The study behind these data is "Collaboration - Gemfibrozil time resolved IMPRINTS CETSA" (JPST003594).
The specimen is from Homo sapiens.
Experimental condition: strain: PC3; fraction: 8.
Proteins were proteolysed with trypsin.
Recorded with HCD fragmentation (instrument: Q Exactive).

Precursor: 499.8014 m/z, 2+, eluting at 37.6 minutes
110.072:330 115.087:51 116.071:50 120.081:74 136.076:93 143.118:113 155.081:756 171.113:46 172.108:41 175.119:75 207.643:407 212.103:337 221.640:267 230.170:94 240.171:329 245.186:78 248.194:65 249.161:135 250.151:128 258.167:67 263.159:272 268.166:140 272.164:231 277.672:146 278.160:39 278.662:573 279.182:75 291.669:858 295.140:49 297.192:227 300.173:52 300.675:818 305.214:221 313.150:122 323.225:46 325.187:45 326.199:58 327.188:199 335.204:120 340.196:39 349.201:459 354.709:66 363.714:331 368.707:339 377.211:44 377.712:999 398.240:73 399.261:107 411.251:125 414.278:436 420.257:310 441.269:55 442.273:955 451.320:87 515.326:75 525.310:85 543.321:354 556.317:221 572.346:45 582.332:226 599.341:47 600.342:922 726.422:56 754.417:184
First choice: (tmtpro)-HTGPGIL
Chance of being right: 60%
Close rivals: (tmtpro)-HTGPGLL (confidence 30%)
The sequence fits with Ile and with Leu.
Observed mass: 997.588 Da
Peak assignments for the leading candidate: y2 = 245.186, y4 = 399.261, b1 = 442.273, b2 = 543.321, b3 = 600.342, b4^2 = 349.201, b5 = 754.417, b5^2 = 377.712, b2-H2O = 525.310, b3-H2O = 582.332, b4-H2O^2 = 340.196, b5-H2O^2 = 368.707, a1 = 414.278, a2 = 515.326, a3 = 572.346, a5 = 726.422, int(GPG) = 212.103, int(PGI) = 268.166, int(TGPG) = 313.150, int(GPGI) = 325.187, H immonium = 110.072, intact tag = 305.214